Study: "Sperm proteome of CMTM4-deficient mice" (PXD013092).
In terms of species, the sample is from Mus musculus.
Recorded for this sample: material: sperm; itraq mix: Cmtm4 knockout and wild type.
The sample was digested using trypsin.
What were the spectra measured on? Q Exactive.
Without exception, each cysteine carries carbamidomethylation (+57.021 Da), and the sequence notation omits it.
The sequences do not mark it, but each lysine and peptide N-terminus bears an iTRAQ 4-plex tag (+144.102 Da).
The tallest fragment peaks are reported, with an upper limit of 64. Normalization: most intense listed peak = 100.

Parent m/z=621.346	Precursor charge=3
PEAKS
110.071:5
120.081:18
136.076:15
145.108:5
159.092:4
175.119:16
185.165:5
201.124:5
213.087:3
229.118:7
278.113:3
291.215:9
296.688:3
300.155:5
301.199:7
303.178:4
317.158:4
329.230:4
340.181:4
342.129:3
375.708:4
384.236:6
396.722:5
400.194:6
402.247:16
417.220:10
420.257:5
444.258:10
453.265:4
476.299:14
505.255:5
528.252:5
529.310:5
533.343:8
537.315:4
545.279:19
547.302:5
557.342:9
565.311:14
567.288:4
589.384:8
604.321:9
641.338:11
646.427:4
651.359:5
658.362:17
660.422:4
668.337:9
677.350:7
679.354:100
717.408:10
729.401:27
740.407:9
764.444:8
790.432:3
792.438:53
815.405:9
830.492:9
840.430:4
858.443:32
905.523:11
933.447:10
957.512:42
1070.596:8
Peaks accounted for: y1+ at 175.119, y2+ at 303.178, y3+ at 417.220, y4+ at 545.279, y5+ at 658.362, y6+ at 729.401, y7+ at 858.443, y8+ at 957.512, y9+ at 1070.596, b2+ at 301.199, b3+ at 402.247, b4+ at 565.311, b5+ at 679.354, b6+ at 792.438, b7+ at 905.523, y3-NH3+ at 400.194, y4-NH3+ at 528.252, y5-NH3+ at 641.338, y7-H2O+ at 840.430, b3-H2O+ at 384.236, b4-H2O+ at 547.302, a4+ at 537.315, a5+ at 651.359, a6+ at 764.444, int VT at 201.124, int VE at 229.118, int YN at 278.113, int VEA at 300.155, imm Y at 136.076, cleaved tag at 145.108
Peptide call: GVTYNIIVEALQNQR, probability 0.99
Modifications: only the fixed ones | Chemical formula: C79[13C]3H136N23[15N]O25 | Calculated mass: 1861.0179 Da | Share of listed intensity explained: 68% | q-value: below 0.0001 | Protein: Fibronectin (Fn1, P11276) | Residues: 2255-2269 | Taxon: Mus musculus | Neutral mass: 1861.016 Da